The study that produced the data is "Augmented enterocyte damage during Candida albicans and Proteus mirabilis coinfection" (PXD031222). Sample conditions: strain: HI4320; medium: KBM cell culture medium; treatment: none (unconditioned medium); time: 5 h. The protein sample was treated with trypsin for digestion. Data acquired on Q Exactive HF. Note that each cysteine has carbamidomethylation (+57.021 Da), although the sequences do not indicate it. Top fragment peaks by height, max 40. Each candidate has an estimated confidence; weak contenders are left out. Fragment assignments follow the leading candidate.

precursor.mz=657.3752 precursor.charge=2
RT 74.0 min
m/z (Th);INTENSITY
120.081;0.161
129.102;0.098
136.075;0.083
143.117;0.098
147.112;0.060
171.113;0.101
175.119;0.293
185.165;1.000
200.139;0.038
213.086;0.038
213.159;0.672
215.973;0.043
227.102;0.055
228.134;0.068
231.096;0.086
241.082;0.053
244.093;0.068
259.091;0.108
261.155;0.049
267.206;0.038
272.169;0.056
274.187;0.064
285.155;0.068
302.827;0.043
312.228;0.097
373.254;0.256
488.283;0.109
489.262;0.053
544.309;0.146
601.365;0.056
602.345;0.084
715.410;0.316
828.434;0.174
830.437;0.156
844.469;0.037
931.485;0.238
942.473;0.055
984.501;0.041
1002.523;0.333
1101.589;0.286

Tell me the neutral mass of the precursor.
With 1.00728 as the proton mass, (m/z − 1.00728) × 2 = 1312.736 Da.

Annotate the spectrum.
143.12: VA-CO internal; 171.11: VA internal; 175.12: y1; 185.17: a2; 200.14: NL-CO internal; 213.16: b2; 228.13: NL internal; 274.19: y2; 312.23: b3; 373.25: y3; 488.28: y4; 601.37: y5; 715.41: y6; 830.44: y7; 931.49: y8; 1002.52: y9; 1101.59: y10

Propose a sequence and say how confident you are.
1. VIVATDNLDVVR	high, 99%

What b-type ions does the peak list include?
b2 and b3.

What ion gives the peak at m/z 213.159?
m/z 213.159 corresponds to b2, i.e. the first 2 residues (VI), charge 1+.

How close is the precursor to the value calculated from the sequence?
Against the calculated m/z of 657.3748, the error is +0.6 ppm.